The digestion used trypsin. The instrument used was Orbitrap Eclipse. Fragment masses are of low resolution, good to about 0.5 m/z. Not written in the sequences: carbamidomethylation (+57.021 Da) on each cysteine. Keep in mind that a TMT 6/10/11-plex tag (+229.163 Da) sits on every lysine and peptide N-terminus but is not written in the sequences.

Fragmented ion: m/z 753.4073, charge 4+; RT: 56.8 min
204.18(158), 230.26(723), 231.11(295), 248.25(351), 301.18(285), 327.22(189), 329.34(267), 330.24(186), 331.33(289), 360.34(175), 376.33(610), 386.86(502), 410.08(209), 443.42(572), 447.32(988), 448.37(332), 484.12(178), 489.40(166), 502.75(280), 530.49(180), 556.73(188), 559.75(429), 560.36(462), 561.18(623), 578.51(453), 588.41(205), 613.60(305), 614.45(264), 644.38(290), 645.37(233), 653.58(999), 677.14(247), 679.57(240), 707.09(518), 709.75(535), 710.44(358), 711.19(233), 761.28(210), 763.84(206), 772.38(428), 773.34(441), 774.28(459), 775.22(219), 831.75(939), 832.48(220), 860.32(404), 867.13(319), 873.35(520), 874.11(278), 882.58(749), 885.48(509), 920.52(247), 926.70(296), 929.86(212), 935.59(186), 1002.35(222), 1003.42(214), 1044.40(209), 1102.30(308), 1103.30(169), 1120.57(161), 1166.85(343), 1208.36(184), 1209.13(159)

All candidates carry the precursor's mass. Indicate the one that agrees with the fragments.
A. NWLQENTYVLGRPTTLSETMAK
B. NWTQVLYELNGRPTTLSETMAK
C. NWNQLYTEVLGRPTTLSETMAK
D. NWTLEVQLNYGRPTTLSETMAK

Candidate C. Count of matched b and y ions: 12 for A, 11 for B, 15 for C and 11 for D.

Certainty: 99%
Annotation:
* 376.33 = y1
* 447.32 = y2
* 448.37 = y2 M+1
* 560.36 = y3-H2O
* 578.51 = y14+++ or y3
* 644.38 = b3
* 709.75 = y17+++
* 761.28 = y12++
* 772.38 = b4
* 774.28 = b11++
* 867.13 = y14++
* 885.48 = b5
* 1002.35 = b15++
* 1102.30 = b17++
* 1120.57 = y18++
* 1166.85 = b18++
* 1208.36 = b19-H2O++